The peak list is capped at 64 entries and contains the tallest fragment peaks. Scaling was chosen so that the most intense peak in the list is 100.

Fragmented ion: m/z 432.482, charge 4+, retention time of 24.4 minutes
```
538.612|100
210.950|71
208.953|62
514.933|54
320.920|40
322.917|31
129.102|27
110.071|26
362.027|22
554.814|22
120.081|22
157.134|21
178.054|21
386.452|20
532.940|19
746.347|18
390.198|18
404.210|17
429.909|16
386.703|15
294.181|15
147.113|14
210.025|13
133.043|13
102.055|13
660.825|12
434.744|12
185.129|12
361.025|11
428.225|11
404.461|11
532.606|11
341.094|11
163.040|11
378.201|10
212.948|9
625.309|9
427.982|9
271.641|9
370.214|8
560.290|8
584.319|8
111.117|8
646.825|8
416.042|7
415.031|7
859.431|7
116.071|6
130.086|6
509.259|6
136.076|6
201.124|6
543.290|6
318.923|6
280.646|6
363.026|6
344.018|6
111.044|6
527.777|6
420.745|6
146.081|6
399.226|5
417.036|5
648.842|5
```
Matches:
  IAHRFKDLGEEHFK, 99%
PTMs: none | Calculated mass: 1725.8951 Da | Share of listed intensity explained: 46% | Cleavages seen: 9 of 13 | Source protein: Albumin (ALB, P02769) | Species: Bos taurus | Observed mass: 1725.899 Da
Fragment annotation: 147.113 y1 +K, 294.181 y2 +F, 280.646 y4²⁺ +EH, 746.347 y6 +GE, 859.431 y7 +L, 625.309 y10²⁺ +FKD, 514.933 y12³⁺ +HR, 386.452 y12⁴⁺, 538.612 y13³⁺ +A, 404.210 y13⁴⁺, 185.129 b2 +IA, 434.744 b7²⁺, 584.319 b10²⁺ +LGE, 648.842 b11²⁺ +E, 129.102 y1-H2O, 130.086 y1-NH3, 271.641 y4-H2O²⁺, 157.134 a2, 427.982 precursor-H2O⁴⁺, 428.225 precursor-NH3⁴⁺, 102.055 E immonium, 110.071 H immonium, 120.081 F immonium, 386.703 y12⁴⁺ iso1, 404.461 y13⁴⁺ iso1

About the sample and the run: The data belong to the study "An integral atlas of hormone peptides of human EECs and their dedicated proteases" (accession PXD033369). Organism: Homo sapiens. Experimental condition: genotype: CPE knockout. The experiment did not involve protease digestion of the sample. Which instrument? Orbitrap Exploris 480.